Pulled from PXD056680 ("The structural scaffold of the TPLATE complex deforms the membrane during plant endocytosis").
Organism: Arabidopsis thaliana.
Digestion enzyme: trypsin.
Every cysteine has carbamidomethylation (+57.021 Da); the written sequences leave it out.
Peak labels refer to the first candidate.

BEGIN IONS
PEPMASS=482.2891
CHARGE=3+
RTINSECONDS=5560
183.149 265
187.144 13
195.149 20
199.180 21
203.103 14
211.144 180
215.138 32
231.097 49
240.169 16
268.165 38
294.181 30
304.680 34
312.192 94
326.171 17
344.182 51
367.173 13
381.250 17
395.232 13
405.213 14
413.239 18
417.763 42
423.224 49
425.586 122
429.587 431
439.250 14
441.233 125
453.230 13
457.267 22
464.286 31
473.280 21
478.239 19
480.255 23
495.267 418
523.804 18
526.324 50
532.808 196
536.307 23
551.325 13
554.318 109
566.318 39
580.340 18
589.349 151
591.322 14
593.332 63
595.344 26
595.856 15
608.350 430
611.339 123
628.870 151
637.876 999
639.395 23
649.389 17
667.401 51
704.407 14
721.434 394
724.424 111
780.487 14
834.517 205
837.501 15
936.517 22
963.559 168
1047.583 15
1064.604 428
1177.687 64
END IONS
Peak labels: none made
Call: no confident match
Observed mass: 1443.845 Da